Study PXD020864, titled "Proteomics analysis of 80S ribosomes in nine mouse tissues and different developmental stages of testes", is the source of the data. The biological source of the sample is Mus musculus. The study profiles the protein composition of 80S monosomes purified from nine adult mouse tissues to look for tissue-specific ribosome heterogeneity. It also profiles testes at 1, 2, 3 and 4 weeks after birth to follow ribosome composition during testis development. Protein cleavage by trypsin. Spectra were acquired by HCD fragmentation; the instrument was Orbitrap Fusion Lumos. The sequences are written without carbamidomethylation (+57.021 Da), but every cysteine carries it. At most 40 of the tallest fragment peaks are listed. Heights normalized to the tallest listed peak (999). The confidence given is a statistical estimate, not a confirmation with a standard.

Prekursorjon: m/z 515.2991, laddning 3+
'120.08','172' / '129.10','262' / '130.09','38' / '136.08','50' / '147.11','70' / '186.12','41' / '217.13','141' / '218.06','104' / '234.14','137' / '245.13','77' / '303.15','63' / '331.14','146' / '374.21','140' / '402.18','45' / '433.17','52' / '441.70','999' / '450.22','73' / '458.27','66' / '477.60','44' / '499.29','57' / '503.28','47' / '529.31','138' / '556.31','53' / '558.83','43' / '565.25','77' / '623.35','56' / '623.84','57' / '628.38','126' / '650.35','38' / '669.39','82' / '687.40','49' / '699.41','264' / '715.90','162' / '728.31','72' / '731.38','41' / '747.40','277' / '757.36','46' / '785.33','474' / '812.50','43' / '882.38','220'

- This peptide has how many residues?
  It has 14 residues.

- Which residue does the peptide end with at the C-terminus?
  K (lysine).

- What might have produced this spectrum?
  * LGKEAGLKPFEQVK, probability 0.99

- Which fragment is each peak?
  747.40 y6, 129.10 y1-H2O, 120.08 imm(F), 715.90 y13^2, 374.21 y6^2, 669.39 b7, 147.11 y1, 499.29 b5, 623.35 y11^2, 556.31 b6, 687.40 y12^2, 503.28 y4, 477.60 y13^3, 558.83 y10^2, 650.35 y5, 130.09 y1-NH3
Probable co-eluting peptide: FPGYDSESK (2+, m/z 515.23): 234.14 y2, 245.13 b2, 450.22 y4, 565.25 y5, 728.31 y6, 785.33 y7, 882.38 y8